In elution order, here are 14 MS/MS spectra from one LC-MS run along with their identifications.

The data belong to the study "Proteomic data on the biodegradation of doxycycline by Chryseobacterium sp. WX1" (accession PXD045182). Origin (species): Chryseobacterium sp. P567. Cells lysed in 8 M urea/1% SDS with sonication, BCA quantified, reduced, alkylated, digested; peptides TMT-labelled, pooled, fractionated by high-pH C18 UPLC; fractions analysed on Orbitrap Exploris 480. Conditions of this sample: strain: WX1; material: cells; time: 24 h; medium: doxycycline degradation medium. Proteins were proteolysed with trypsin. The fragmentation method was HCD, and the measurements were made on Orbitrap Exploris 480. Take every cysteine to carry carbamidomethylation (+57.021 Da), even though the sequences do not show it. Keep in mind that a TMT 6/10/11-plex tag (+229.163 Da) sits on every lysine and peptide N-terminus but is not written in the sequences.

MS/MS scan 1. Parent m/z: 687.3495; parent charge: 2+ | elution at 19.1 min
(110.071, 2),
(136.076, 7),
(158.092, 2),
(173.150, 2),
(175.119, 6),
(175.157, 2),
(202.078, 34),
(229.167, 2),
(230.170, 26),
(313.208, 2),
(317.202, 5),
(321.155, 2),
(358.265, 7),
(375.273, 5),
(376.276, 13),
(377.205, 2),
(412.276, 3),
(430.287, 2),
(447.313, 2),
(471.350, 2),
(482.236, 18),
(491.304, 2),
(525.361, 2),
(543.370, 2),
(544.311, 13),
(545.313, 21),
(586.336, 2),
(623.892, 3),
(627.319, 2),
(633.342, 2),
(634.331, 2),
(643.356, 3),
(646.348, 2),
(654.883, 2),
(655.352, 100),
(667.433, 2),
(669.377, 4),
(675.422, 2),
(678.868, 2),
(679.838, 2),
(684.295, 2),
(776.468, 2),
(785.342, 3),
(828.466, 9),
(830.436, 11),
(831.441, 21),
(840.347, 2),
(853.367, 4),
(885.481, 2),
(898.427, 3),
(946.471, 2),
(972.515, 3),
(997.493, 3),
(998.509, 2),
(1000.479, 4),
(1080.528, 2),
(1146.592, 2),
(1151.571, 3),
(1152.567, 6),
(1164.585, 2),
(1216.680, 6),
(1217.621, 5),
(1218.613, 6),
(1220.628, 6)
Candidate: M(+15.99)VITSDGSYR
Assignment confidence: fairly high, 90%
Explained intensity: 45%
Fragment ions: 136.076 [immonium Y], 158.092 [y1-NH3], 175.119 [y1], 230.170 [tag ion], 321.155 [y2-NH3], 377.205 [b1], 412.276 [b2-CH4SO], 482.236 [y4], 525.361 [b3-CH4SO], 655.352 [parent-CH4SO²⁺], 684.295 [y6], 785.342 [y7], 828.466 [b6-CH4SO], 898.427 [y8], 972.515 [b8-CH4SO], 997.493 [y9]

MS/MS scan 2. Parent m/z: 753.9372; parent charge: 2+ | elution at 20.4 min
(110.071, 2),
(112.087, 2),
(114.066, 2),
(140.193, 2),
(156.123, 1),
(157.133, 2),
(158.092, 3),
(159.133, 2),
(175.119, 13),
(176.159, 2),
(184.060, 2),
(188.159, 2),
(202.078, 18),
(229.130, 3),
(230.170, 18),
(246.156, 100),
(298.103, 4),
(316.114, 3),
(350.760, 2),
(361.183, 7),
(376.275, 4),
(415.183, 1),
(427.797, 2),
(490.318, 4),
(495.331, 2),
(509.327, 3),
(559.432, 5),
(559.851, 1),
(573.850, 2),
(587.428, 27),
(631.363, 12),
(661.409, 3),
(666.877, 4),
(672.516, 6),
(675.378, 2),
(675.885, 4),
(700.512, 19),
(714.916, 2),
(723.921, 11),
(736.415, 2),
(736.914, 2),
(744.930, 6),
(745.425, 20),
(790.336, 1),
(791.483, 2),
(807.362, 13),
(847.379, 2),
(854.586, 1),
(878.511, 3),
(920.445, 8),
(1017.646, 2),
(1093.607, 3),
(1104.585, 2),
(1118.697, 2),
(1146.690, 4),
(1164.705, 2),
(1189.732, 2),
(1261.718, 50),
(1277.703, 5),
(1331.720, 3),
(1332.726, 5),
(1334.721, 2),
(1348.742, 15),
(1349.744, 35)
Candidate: KLPGYEDAR
Assignment confidence: high, 99%
Explained intensity: 68%
Fragment ions: 112.087 [immonium R-NH3], 158.092 [y1-NH3], 175.119 [y1], 229.130 [y2-NH3], 230.170 [tag ion], 246.156 [y2], 298.103 [int EDA-H2O], 316.114 [int EDA], 361.183 [y3], 427.797 [b4²⁺], 509.327 [b5²⁺], 559.432 [a1], 573.850 [b6²⁺], 587.428 [b1], 631.363 [b7²⁺], 666.877 [b8²⁺], 672.516 [a2], 700.512 [b2], 744.930 [parent-H2O²⁺], 745.425 [parent-NH3²⁺], 790.336 [y7-NH3], 807.362 [y7], 854.586 [b4], 920.445 [y8], 1017.646 [b5], 1118.697 [a6], 1146.690 [b6], 1261.718 [b7]

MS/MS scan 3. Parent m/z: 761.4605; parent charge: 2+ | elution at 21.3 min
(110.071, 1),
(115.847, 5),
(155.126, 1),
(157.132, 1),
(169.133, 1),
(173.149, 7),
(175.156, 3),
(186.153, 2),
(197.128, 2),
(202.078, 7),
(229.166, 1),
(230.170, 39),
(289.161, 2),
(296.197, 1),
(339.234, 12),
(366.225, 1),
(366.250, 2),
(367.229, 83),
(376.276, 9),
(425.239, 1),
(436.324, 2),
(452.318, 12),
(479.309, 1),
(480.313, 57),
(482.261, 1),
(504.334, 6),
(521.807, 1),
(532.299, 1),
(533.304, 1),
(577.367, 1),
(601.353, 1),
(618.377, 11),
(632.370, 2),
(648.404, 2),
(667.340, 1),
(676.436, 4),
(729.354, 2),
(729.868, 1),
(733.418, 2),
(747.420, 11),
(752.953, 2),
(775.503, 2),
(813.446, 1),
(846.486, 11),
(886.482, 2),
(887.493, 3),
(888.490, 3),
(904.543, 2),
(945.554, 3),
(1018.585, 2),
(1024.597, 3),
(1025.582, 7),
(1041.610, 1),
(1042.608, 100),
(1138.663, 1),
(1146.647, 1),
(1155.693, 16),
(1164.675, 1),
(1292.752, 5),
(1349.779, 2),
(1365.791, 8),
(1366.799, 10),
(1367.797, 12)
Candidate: HIPVVENQK
Assignment confidence: high, 99%
Explained intensity: 81%
Fragment ions: 110.071 [immonium H], 169.133 [int PV-CO], 197.128 [int PV], 230.170 [tag ion], 296.197 [int PVV], 339.234 [a1], 367.229 [b1], 376.276 [y1], 425.239 [int PVVE], 452.318 [a2], 480.313 [b2], 504.334 [y2], 521.807 [y7²⁺], 577.367 [b3], 601.353 [y3-NH3], 618.377 [y3], 667.340 [int PVVENQ], 676.436 [b4], 747.420 [y4], 752.953 [parent-NH3²⁺], 775.503 [b5], 846.486 [y5], 904.543 [b6], 945.554 [y6], 1018.585 [b7], 1024.597 [y7-H2O], 1025.582 [y7-NH3], 1042.608 [y7], 1138.663 [y8-NH3], 1146.647 [b8], 1155.693 [y8]

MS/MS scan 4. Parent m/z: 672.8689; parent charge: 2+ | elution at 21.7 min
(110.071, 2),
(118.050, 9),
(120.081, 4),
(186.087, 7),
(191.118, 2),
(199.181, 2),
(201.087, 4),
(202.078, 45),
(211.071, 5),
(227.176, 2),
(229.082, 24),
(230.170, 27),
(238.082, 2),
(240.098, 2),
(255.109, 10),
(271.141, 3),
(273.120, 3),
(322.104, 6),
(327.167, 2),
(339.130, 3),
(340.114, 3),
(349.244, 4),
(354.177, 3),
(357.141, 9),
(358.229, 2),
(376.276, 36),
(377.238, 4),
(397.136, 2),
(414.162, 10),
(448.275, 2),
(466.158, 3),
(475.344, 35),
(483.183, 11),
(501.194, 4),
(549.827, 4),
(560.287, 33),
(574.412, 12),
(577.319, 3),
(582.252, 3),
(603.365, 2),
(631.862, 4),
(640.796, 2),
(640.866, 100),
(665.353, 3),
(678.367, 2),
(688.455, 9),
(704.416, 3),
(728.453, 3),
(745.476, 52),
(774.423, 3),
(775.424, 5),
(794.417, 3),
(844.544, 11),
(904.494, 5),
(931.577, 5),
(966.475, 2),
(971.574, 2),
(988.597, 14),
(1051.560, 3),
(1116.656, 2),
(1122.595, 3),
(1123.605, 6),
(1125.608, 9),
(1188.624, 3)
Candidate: FAETGSM(+15.99)K
Assignment confidence: fairly high, 90%
Explained intensity: 32%
Fragment ions: 120.081 [immonium F], 230.170 [tag ion], 349.244 [a1], 376.276 [y1], 377.238 [b1], 448.275 [b2], 577.319 [b3], 603.365 [y4-CH4SO], 640.866 [parent-CH4SO²⁺], 678.367 [b4], 704.416 [y5-CH4SO], 904.494 [y7-CH4SO]

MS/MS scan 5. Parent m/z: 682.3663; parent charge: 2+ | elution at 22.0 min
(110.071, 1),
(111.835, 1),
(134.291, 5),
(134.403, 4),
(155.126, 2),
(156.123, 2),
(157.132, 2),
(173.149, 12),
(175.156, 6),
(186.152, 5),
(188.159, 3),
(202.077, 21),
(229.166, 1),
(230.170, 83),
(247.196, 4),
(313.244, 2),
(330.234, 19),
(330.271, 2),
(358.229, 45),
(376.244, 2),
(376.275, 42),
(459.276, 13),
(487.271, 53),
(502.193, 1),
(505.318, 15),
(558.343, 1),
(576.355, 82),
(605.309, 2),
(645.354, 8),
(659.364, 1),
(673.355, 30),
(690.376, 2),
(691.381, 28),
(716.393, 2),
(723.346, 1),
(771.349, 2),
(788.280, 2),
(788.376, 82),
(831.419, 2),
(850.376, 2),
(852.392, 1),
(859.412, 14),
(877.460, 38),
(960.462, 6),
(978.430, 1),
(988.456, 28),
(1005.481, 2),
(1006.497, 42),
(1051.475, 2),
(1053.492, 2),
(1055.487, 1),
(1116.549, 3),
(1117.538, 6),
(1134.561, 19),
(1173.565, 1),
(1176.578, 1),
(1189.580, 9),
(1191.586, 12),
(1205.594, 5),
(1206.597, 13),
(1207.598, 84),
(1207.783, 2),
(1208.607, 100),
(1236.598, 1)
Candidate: QEWDAEK
Assignment confidence: high, 99%
Explained intensity: 64%
Fragment ions: 230.170 [tag ion], 330.234 [a1], 358.229 [b1], 376.275 [y1], 459.276 [a2], 487.271 [b2], 502.193 [int EWDA], 505.318 [y2], 558.343 [y3-H2O], 576.355 [y3], 645.354 [a3], 673.355 [b3], 691.381 [y4], 771.349 [b4-NH3], 788.376 [b4], 831.419 [a5], 859.412 [b5], 877.460 [y5], 960.462 [a6], 988.456 [b6], 1006.497 [y6]

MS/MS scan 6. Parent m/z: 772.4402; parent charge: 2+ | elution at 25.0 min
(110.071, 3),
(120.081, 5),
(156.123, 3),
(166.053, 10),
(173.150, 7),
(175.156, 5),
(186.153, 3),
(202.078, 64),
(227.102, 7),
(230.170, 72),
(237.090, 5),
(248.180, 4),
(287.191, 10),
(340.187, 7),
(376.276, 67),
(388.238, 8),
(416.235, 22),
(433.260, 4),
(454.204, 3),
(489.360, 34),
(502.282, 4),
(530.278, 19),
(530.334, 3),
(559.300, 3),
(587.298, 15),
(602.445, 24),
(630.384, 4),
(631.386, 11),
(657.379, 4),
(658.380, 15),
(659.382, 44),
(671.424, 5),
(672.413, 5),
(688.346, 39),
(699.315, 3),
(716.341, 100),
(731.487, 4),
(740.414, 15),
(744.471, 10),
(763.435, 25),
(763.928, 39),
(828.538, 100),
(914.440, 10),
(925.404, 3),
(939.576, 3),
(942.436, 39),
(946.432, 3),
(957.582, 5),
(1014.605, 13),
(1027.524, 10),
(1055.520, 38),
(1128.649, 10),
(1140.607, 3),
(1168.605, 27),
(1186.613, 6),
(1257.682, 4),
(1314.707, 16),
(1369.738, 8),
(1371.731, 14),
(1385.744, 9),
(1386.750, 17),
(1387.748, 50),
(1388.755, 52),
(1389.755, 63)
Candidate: GENGEPELIK
Assignment confidence: high, 99%
Explained intensity: 62%
Fragment ions: 227.102 [int EP], 230.170 [tag ion], 287.191 [b1], 340.187 [int PEL], 376.276 [y1], 388.238 [a2], 416.235 [b2], 489.360 [y2], 502.282 [a3], 530.278 [b3], 559.300 [a4], 587.298 [b4], 602.445 [y3], 688.346 [a5], 699.315 [b5-NH3], 716.341 [b5], 731.487 [y4], 763.435 [parent-H2O²⁺], 763.928 [parent-NH3²⁺], 828.538 [y5], 914.440 [a7], 925.404 [b7-NH3], 939.576 [y6-H2O], 942.436 [b7], 957.582 [y6], 1014.605 [y7], 1027.524 [a8], 1055.520 [b8], 1128.649 [y8], 1140.607 [a9], 1168.605 [b9], 1257.682 [y9]

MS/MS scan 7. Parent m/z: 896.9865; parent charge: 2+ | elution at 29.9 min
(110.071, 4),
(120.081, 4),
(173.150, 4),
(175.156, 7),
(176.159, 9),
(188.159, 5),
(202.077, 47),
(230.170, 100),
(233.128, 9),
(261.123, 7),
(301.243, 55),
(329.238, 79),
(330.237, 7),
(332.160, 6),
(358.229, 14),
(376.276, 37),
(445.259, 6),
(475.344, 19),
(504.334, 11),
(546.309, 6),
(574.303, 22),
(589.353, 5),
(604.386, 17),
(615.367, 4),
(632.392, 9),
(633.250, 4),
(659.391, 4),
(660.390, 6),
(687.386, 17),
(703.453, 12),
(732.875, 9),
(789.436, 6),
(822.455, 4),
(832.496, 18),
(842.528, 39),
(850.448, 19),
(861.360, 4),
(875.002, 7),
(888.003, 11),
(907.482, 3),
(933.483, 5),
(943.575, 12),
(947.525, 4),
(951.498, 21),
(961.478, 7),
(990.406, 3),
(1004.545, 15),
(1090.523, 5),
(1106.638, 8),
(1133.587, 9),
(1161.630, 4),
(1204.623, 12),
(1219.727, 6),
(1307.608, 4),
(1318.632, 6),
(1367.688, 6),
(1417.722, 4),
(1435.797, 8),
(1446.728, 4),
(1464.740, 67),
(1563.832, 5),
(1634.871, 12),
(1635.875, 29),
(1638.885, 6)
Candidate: VPYAEGDEVEVK
Assignment confidence: high, 99%
Explained intensity: 59%
Fragment ions: 230.170 [tag ion], 233.128 [int PY-CO], 261.123 [int PY], 301.243 [a1], 329.238 [b1], 332.160 [int PYA], 376.276 [y1], 475.344 [y2], 589.353 [b3], 604.386 [y3], 632.392 [a4], 633.250 [int PYAEGD], 660.390 [b4], 703.453 [y4], 732.875 [y11²⁺], 789.436 [b5], 832.496 [y5], 933.483 [a7], 947.525 [y6], 961.478 [b7], 1004.545 [y7], 1090.523 [b8], 1133.587 [y8], 1204.623 [y9], 1318.632 [b10], 1367.688 [y10], 1446.728 [y11-H2O], 1464.740 [y11]

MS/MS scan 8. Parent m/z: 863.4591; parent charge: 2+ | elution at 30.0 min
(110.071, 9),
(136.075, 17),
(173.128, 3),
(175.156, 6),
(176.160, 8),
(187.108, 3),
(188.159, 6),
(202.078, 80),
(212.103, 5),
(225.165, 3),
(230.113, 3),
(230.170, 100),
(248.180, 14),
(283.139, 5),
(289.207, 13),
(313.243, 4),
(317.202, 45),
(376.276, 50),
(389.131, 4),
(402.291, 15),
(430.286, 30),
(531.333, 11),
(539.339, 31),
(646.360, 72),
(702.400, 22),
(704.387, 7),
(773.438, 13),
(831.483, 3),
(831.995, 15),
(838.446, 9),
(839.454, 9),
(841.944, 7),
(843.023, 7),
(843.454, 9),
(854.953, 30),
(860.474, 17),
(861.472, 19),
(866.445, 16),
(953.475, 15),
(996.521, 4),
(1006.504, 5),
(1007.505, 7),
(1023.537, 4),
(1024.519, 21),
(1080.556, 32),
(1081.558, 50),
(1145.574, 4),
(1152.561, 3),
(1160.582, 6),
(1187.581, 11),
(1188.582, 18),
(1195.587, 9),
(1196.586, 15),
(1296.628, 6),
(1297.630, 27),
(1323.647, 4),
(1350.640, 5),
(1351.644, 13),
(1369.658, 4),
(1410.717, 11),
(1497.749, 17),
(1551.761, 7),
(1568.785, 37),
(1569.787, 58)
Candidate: SITDGYSAYYK
Assignment confidence: high, 99%
Explained intensity: 52%
Fragment ions: 136.075 [immonium Y], 230.170 [tag ion], 289.207 [a1], 317.202 [b1], 376.276 [y1], 402.291 [a2], 430.286 [b2], 531.333 [b3], 539.339 [y2], 646.360 [b4], 702.400 [y3], 773.438 [y4], 838.446 [a6], 839.454 [a6 iso1], 860.474 [y5], 866.445 [b6], 953.475 [b7], 996.521 [a8], 1006.504 [b8-H2O], 1023.537 [y6], 1024.519 [b8], 1080.556 [y7], 1187.581 [b9], 1195.587 [y8], 1296.628 [y9], 1350.640 [b10]

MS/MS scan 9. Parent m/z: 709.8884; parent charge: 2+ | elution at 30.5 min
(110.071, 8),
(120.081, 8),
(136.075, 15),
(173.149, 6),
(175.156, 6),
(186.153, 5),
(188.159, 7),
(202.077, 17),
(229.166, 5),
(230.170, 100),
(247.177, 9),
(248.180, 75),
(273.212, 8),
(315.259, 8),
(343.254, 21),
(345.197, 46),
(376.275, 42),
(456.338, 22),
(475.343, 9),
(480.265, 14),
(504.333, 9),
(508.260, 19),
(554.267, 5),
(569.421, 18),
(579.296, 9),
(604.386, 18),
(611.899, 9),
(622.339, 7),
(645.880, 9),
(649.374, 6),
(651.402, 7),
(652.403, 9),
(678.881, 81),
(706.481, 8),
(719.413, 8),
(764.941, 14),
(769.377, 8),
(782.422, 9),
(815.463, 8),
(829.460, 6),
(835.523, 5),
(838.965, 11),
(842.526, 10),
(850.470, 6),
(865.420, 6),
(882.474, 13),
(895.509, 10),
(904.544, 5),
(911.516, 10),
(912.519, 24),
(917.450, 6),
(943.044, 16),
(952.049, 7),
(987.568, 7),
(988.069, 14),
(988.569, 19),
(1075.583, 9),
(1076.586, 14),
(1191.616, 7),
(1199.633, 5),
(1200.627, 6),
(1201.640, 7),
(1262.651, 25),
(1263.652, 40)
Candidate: DYPYFQK
Assignment confidence: fairly high, 95%
Explained intensity: 28%
Fragment ions: 120.081 [immonium F], 136.075 [immonium Y], 230.170 [tag ion], 345.197 [b1], 376.275 [y1], 480.265 [a2], 504.333 [y2], 508.260 [b2], 651.402 [y3], 911.516 [y5]

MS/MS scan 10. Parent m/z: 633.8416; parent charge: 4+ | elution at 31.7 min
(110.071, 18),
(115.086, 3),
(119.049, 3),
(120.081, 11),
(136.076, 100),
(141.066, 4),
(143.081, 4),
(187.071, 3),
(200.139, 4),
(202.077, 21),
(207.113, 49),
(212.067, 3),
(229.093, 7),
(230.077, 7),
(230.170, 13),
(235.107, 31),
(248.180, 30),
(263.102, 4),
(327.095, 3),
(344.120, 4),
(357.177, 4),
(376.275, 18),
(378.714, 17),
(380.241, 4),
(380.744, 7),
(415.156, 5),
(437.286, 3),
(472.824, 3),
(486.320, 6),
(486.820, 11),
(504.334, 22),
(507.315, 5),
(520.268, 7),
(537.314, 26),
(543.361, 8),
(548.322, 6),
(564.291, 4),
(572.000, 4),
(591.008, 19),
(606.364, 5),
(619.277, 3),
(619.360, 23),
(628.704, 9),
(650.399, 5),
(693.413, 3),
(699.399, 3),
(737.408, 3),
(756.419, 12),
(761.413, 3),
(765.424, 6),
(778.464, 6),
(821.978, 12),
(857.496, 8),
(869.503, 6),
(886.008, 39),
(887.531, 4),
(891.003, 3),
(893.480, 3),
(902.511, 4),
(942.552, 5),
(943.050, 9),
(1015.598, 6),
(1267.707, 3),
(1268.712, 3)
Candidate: YAADNNLGASGISSLLHDQK
Assignment confidence: fairly high, 90%
Explained intensity: 36%
Fragment ions: 110.071 [immonium H], 136.076 [immonium Y], 230.170 [tag ion], 344.120 [int DNN], 376.275 [y1], 378.714 [y4²⁺], 415.156 [int ADNN], 486.320 [y2-H2O], 504.334 [y2], 507.315 [a3], 619.360 [y3], 756.419 [y4], 869.503 [y5]

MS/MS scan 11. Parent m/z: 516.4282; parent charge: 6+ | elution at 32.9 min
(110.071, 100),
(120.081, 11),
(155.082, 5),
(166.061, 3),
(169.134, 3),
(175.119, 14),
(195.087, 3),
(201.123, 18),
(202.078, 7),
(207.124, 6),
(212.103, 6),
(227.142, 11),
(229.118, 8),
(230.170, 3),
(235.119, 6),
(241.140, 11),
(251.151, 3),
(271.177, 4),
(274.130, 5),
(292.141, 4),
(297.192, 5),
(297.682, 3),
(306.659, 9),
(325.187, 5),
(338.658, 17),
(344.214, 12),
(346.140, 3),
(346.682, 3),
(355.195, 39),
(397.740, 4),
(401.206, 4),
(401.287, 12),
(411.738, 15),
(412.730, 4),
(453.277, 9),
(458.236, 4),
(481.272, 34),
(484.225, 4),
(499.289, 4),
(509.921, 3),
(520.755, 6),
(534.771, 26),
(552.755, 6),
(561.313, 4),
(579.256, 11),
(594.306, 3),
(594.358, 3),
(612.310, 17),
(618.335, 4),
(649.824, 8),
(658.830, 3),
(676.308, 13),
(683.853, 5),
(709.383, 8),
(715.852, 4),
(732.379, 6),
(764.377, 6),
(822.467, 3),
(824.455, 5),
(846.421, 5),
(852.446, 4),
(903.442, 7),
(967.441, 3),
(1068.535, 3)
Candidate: NHIDLMDFTLHPGGIVHGPHPGAM(+15.99)ER
Assignment confidence: high, 99%
Explained intensity: 86%
Fragment ions: 110.071 [immonium H], 120.081 [immonium F], 155.082 [int PG], 175.119 [y1], 195.087 [int HG], 201.123 [int ID-CO], 207.124 [int HP-CO], 212.103 [int PGG], 229.118 [int ID], 230.170 [tag ion], 235.119 [int HP], 241.140 [b2²⁺], 251.151 [int HI], 292.141 [int HPG], 297.682 [b3²⁺], 306.659 [y6-CH4SO²⁺], 325.187 [int PGGI], 338.658 [y6²⁺], 344.214 [b1], 346.682 [b4-NH3²⁺], 355.195 [b4²⁺], 411.738 [b5²⁺], 453.277 [a2], 458.236 [y4-CH4SO], 481.272 [b2], 484.225 [y9²⁺], 509.921 [y15³⁺], 520.755 [y10-CH4SO²⁺], 534.771 [b7²⁺], 552.755 [y10²⁺], 561.313 [int PGGIVH], 579.256 [y5], 594.358 [b3], 612.310 [y6-CH4SO], 649.824 [b9-H2O²⁺], 658.830 [b9²⁺], 676.308 [y6], 683.853 [y14-CH4SO²⁺], 709.383 [b4], 715.852 [y14²⁺], 732.379 [y15-CH4SO²⁺], 764.377 [y15²⁺], 822.467 [b5], 846.421 [y8-CH4SO], 903.442 [y9-CH4SO], 967.441 [y9], 1068.535 [b7]

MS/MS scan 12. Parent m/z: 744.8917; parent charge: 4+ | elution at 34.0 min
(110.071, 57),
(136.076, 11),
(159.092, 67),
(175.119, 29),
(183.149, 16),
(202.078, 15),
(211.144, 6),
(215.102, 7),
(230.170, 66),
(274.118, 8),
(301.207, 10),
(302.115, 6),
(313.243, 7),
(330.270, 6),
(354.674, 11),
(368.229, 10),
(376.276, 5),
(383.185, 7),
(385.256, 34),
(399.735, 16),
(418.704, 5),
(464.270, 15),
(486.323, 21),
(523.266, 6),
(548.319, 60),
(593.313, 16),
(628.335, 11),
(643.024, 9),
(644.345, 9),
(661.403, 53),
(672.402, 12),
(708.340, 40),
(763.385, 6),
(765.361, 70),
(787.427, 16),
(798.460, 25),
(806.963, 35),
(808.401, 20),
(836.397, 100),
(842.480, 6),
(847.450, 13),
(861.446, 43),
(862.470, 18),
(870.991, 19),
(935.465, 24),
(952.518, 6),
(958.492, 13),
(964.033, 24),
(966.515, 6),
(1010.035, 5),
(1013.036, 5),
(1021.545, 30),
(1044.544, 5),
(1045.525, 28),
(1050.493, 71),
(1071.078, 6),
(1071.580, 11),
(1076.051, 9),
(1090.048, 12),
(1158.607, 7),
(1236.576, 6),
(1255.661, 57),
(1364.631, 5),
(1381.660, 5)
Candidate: AYEDGAVDWQKPISCHLYPIR
Assignment confidence: high, 99%
Explained intensity: 90%
Fragment ions: 110.071 [immonium H], 136.076 [immonium Y], 159.092 [immonium W], 175.119 [y1], 183.149 [int PI-CO], 211.144 [int PI], 215.102 [int VD], 230.170 [tag ion], 274.118 [int DW-CO], 301.207 [b1], 302.115 [int DW], 368.229 [y3-NH3], 385.256 [y3], 399.735 [y6²⁺], 464.270 [b2], 486.323 [int QK], 523.266 [y8²⁺], 548.319 [y4], 593.313 [b3], 628.335 [y10²⁺], 643.024 [y13³⁺], 661.403 [y5], 672.402 [int WQK], 708.340 [b4], 765.361 [b5], 787.427 [int DWQK], 798.460 [y6], 806.963 [y11²⁺], 808.401 [a6], 836.397 [b6], 861.446 [b11²⁺], 870.991 [y12²⁺], 935.465 [b7], 958.492 [y7], 964.033 [y13²⁺], 966.515 [b13²⁺], 1010.035 [b14²⁺], 1013.036 [y14-NH3²⁺], 1021.545 [y14²⁺], 1045.525 [y8], 1050.493 [b8], 1071.078 [y15²⁺], 1071.580 [y15²⁺ iso1], 1090.048 [b15²⁺], 1158.607 [y9], 1236.576 [b9], 1255.661 [y10], 1364.631 [b10]

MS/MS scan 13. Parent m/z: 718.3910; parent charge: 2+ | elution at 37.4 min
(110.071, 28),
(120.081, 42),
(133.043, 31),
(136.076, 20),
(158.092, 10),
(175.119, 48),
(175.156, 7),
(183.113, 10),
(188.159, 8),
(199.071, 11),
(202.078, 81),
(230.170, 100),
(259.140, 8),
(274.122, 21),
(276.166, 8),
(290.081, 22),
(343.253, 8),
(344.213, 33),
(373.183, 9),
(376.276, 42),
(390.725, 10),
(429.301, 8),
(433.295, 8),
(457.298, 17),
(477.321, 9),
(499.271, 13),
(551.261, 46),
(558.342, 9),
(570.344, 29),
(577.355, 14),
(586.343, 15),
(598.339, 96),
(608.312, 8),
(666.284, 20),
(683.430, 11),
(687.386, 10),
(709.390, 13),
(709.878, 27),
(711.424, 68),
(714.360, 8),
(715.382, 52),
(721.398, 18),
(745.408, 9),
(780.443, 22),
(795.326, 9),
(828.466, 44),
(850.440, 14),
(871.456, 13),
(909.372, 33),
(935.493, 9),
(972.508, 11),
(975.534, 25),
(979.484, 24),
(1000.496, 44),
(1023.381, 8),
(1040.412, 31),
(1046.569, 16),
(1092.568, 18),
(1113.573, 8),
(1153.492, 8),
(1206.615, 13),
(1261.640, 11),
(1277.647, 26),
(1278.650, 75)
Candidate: NIEELFANTR
Assignment confidence: high, 99%
Explained intensity: 38%
Fragment ions: 120.081 [immonium F], 158.092 [y1-NH3], 175.119 [y1], 230.170 [tag ion], 259.140 [y2-NH3], 276.166 [y2], 344.213 [b1], 373.183 [y3-NH3], 429.301 [a2], 457.298 [b2], 558.342 [a3], 586.343 [b3], 608.312 [y5], 687.386 [a4], 709.390 [parent-H2O²⁺], 709.878 [parent-NH3²⁺], 715.382 [b4], 721.398 [y6], 828.466 [b5], 850.440 [y7], 975.534 [b6], 979.484 [y8], 1046.569 [b7], 1092.568 [y9]

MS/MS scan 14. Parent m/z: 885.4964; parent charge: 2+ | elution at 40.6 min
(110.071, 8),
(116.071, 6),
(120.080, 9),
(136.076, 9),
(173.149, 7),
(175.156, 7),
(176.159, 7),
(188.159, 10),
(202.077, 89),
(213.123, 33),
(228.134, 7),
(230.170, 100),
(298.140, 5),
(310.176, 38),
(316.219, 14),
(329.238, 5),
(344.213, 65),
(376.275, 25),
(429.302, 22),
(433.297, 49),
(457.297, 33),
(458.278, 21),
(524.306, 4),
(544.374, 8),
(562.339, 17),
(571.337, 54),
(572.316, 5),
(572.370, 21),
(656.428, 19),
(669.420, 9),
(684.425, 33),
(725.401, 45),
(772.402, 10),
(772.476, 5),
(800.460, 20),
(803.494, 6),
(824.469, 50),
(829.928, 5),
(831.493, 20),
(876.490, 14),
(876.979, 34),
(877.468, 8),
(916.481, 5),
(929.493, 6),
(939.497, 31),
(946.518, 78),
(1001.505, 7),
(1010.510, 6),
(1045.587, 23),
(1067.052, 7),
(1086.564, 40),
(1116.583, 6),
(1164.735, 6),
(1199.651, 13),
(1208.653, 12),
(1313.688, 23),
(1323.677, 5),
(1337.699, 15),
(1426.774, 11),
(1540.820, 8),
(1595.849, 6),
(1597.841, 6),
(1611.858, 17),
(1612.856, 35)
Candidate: NINLFDVYEGK
Assignment confidence: high, 99%
Explained intensity: 67%
Fragment ions: 120.080 [immonium F], 136.076 [immonium Y], 228.134 [int IN], 230.170 [tag ion], 316.219 [a1], 344.213 [b1], 376.275 [y1], 429.302 [a2], 433.297 [y2], 457.297 [b2], 562.339 [y3], 571.337 [b3], 656.428 [a4], 684.425 [b4], 725.401 [y4], 803.494 [a5], 824.469 [y5], 831.493 [b5], 876.490 [parent-H2O²⁺], 876.979 [parent-NH3²⁺], 929.493 [b6-NH3], 939.497 [y6], 946.518 [b6], 1045.587 [b7], 1086.564 [y7], 1199.651 [y8], 1208.653 [b8], 1313.688 [y9], 1337.699 [b9], 1426.774 [y10]